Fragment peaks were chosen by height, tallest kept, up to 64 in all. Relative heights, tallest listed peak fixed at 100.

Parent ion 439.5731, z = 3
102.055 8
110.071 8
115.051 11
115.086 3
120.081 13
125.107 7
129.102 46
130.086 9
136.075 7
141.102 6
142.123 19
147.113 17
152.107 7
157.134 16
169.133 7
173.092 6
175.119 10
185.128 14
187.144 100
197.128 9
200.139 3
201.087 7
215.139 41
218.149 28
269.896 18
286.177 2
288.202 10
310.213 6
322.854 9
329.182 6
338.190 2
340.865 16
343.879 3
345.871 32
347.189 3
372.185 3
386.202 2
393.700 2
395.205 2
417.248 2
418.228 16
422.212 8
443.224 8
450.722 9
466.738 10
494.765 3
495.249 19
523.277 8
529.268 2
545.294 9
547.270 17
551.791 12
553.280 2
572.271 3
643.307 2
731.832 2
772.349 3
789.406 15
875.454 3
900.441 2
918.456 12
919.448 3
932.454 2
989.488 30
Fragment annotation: 147.113 (y1), 218.149 (y2), 347.189 (y3), 418.228 (y4), 547.270 (y5), 789.406 (y6), 395.205 (y6++), 918.456 (y7), 989.488 (y8), 495.249 (y8++), 551.791 (y9++), 215.139 (b2), 129.102 (y1-H2O), 130.086 (y1-NH3), 200.139 (y2-H2O), 329.182 (y3-H2O), 529.268 (y5-H2O), 386.202 (y6-H2O++), 900.441 (y7-H2O), 450.722 (y7-H2O++), 197.128 (b2-H2O), 310.213 (b3-H2O), 187.144 (a2), 157.134 (int(IA-CO)), 173.092 (int(AE-CO)), 185.128 (int(IA)), 201.087 (int(AE)), 286.177 (int(TIA)), 372.185 (int(EK(gg))), 443.224 (int(AEK(gg))), 572.271 (int(AEK(gg)E)), 102.055 (imm. E)
Leading candidate: LTIAEK(gg)EAEAK
Posterior probability: 0.99
Modified residues: a diglycine remnant of ubiquitin on K6; Theoretical neutral mass: 1315.6983 Da; Mass error: -0.7 ppm; Share of listed intensity explained: 66%; Cleavages seen: 9 of 10; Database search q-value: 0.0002; Protein: Bifunctional glutamate/proline--tRNA ligase (Eprs1, Q8CGC7); Protein positions: 1390-1400; Observed mass: 1315.697 Da; Stretches of unproven order: L1-T2

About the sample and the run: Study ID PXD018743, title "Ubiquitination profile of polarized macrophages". Sample organism: Mus musculus. Recorded for this sample: material: macrophages; treatment: interleukin-4; extract: K-ε-GG ubiquitin remnant peptide enrichment. The protease used was trypsin. Acquisition details: instrument Q Exactive, fragmentation HCD.